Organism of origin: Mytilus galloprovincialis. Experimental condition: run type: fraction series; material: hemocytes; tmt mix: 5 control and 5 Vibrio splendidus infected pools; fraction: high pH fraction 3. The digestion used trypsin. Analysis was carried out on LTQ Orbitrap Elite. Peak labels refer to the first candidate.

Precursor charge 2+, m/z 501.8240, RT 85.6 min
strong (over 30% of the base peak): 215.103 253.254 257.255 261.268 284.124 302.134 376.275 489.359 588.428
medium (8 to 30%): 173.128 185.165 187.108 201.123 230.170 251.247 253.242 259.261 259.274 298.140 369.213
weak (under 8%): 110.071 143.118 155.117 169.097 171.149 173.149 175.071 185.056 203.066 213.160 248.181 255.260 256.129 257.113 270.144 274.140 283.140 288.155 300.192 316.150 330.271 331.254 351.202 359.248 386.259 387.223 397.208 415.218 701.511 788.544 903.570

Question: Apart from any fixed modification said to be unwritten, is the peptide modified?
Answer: Reportable modification: yes; a TMT 6/10/11-plex tag on K7.

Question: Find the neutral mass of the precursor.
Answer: Applying (m/z − 1.00728) × 2 yields 1001.633 Da.

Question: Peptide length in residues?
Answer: Number of residues: 7.

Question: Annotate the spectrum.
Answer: y(1)+ +K[TMT6plex] 376.275, y(2)+ +I 489.359, y(3)+ +V 588.428, y(4)+ +L 701.511, y(5)+ +S 788.544, y(6)+ +D 903.570, b(2)+ +VD 215.103, b(3)+ +S 302.134, b(4)+ +L 415.218, y(1)-NH3+ 359.248, y(5)-NH3++ 386.259, b(3)-H2O+ 284.124, b(4)-H2O+ 397.208, a(2)+ 187.108, a(3)+ 274.140, a(4)+ 387.223, internal-SL-CO 173.128, internal-DS-CO 175.071, internal-DS-H2O 185.056, internal-LV-CO 185.165, internal-SL 201.123, internal-DS 203.066, internal-LV 213.160, internal-DSL-H2O 298.140, internal-SLV 300.192, internal-DSL 316.150, tag ion 230.170

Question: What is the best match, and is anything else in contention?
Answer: VDSLVIK[TMT6plex]
Certainty: confident

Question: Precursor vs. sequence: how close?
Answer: Theory gives m/z 501.8235; the error is then +1.1 ppm.

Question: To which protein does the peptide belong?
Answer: Galectin (A0A0C5Q4G0), residues 340 to 346 (shared; other genes: 2).

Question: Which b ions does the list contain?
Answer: b2, b3 and b4.

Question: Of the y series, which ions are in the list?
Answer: y1, y2, y3, y4, y5 and y6.